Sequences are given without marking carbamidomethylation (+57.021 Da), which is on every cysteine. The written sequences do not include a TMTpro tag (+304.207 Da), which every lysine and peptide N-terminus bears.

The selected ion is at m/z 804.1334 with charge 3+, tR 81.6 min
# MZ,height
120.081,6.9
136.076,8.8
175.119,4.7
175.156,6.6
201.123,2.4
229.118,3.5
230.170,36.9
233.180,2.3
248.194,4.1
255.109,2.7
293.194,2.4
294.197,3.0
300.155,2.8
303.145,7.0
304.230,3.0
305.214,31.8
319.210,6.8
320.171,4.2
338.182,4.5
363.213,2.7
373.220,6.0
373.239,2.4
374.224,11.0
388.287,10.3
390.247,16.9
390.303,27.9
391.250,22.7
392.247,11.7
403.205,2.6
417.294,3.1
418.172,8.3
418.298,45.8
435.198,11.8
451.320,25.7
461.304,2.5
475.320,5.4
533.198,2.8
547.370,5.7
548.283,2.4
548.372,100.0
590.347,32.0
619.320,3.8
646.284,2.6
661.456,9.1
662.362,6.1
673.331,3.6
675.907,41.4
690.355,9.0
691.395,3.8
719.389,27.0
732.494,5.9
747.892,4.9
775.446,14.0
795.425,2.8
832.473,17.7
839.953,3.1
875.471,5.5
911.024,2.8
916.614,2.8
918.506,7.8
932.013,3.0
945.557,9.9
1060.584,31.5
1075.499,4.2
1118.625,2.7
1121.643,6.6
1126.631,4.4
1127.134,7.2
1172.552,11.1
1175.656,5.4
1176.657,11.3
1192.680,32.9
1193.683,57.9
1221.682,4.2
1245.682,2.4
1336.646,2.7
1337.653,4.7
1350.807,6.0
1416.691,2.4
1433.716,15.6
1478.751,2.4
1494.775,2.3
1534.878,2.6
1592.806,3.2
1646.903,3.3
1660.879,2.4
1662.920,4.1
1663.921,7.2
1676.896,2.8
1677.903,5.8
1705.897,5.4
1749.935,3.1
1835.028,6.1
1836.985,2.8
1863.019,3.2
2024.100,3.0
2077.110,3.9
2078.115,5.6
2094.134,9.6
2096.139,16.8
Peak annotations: {"y1": 451.320, "y2": 548.372, "y3": 661.456, "y4": 732.494, "y6": 916.614, "y9": 1350.807, "y9++": 675.907, "y13++": 911.024, "b1": 418.298, "b2": 475.320, "b3": 590.347, "b4": 719.389, "b5": 832.473, "b6": 945.557, "b7": 1060.584, "b10": 1494.775, "b10++": 747.892, "b12++": 839.953, "b13": 1749.935, "b13++": 875.471, "b14": 1863.019, "b14++": 932.013, "b11-H2O++": 795.425, "b12-H2O": 1660.879, "a1": 390.303, "a4": 691.395, "a14": 1835.028, "int(LD-CO)": 201.123, "int(LD)": 229.118, "int(DLA)": 300.155, "int(YR)": 320.171, "int(DYR)": 435.198, "int(LDYR)": 548.283, "immonium Y": 136.076, "tag ion": 305.214}
ID: LGDEILDYRDLAALPK, probability 99%
Mods: only the fixed ones
Calculated monoisotopic mass: 2409.3765 Da
Error: +0.8 ppm
Bonds covered: 12 of 15
Order not shown by the fragments: Y8-D10, L11-A12

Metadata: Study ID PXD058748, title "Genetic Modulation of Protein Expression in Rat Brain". The biological source of the sample is Rattus norvegicus. Sample conditions: material: whole brain. Proteins were subjected to digestion with trypsin. For these measurements the instrument was Orbitrap Fusion and fragmentation was done by HCD.